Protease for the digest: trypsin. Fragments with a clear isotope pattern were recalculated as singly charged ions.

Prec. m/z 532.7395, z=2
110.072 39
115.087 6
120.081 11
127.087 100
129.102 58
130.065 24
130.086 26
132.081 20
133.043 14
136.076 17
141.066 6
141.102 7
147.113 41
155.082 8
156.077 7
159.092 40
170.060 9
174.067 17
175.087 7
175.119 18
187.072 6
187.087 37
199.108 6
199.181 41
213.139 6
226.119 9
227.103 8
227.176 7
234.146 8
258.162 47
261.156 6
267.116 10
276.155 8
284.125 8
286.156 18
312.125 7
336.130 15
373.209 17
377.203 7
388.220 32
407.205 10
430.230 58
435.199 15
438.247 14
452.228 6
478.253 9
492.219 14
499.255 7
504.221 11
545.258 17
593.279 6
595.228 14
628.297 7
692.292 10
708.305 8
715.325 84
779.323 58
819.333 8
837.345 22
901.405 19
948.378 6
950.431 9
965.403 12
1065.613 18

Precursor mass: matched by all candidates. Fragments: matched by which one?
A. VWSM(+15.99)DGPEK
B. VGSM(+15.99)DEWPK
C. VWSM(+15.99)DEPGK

Option A, VWSM(+15.99)DGPEK.

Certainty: very strong, 99%
Annotation:
- y(1)-18, 129.102
- y(1)-17, 130.086
- y(1), 147.113
- immonium W, 159.092
- a(2), 258.162
- y(2), 276.155
- int(GPE), 284.125
- b(2), 286.156
- y(3), 373.209
- y(4), 430.230
- y(5), 545.258
- y(6)-64, 628.297
- y(6), 692.292
- y(7)-64, 715.325
- y(7), 779.323
- y(8)-64, 901.405
- y(8)-17, 948.378
- y(8), 965.403